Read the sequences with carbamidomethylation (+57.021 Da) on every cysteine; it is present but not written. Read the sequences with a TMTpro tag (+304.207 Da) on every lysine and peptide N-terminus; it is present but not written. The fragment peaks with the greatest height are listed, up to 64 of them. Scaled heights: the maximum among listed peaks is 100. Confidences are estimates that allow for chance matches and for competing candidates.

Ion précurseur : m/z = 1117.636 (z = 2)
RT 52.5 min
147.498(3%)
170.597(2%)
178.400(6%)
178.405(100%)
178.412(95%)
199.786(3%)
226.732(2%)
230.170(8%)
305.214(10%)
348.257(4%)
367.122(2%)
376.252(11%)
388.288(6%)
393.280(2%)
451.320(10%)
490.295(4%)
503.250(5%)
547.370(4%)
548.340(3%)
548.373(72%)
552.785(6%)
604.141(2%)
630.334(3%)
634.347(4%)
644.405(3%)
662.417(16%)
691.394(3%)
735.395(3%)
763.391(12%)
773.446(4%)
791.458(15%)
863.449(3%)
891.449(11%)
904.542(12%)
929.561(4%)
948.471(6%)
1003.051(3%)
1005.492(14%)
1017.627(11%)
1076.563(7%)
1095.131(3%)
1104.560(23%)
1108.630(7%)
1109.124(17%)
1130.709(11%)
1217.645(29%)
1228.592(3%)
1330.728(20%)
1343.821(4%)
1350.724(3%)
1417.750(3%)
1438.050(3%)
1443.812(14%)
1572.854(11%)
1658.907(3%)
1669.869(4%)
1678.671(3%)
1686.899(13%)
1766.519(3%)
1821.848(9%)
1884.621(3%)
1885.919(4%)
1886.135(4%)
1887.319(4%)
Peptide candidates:
1. ANGSEQGGVLLLENPK [99%]
Modified residues: only the fixed ones; Elemental formula: C85[13C]14H166N22[15N]4O31; Calculated monoisotopic mass: 2233.2563 Da; Bond coverage: 14 of 15; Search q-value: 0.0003; Measured neutral mass: 2233.257 Da
Annotation: 548.373 = y2 | 1217.645 = b10 | 1104.560 = b9 | 1330.728 = b11 | 1109.124 = precursor-NH3^2 | 662.417 = y3 | 791.458 = y4 | 1005.492 = b8 | 1443.812 = b12 | 1686.899 = b14 | 904.542 = y5 | 763.391 = b5 | 891.449 = b6 | 1572.854 = b13 | 1130.709 = y7 | 1017.627 = y6 | 376.252 = b1 | 451.320 = y1 | 305.214 = tag ion | 1108.630 = precursor-H2O^2 | 1076.563 = a9 | 948.471 = b7 | 1669.869 = b14-NH3 | 1343.821 = y10 | 490.295 = b2 | 773.446 = y4-H2O | 634.347 = b4 | 348.257 = a1 | 735.395 = a5 | 644.405 = y3-H2O | 1658.907 = a14 | 863.449 = a6

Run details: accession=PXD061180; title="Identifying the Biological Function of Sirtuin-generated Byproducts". Sample origin: Homo sapiens. Conditions of this sample: strain: HCT116; material: cell lysate; extract: soluble fraction after 48-58 °C heat gradient; multiplexed treatments: water control, O-acetyl-ADP-ribose, ADP-ribose, nicotinamide, NAD, AMP (1 mM each). The digest was prepared with trypsin. Run on Orbitrap Fusion Lumos, fragmented with HCD.